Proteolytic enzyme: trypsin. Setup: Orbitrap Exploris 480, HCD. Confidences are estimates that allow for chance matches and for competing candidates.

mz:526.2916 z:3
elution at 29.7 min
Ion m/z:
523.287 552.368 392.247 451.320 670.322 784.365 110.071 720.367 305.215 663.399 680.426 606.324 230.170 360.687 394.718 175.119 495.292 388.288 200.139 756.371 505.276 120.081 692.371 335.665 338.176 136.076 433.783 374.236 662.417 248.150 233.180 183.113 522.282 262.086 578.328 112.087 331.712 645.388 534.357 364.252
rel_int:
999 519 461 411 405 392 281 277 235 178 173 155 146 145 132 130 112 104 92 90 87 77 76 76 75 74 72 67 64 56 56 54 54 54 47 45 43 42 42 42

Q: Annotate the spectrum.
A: y1 +K[+304.2071] 451.320, y2 +T 552.368, y3 +Q 680.426, b1 +[+304.2071]-S 392.247, b2 +M 523.287, b3 +M[+15.9949] 670.322, b4 +N 784.365, y2-H2O 534.357, y3-H2O 662.417, y3-NH3 663.399, y3-H2O^2 331.712, b2-H2O 505.276, b3-CH4SO 606.324, b4-CH4SO 720.367, a1 364.252, a2 495.292, a4 756.371, internal-M[+15.9949]N 262.086, tag ion 305.215

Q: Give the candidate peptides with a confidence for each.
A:
* [+304.2071]-SMM[+15.9949]NLQTK[+304.2071] (0.99)

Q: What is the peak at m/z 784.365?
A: mz=784.365; ion=b4; description=the first 4 residues (SMMN), charge 1+

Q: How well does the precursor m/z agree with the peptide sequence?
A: m/z calculated: 526.2943. Resulting error: -5.1 ppm.

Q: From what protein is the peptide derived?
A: DNA topoisomerase 1 (TOP1, P11387), residues 643 to 650.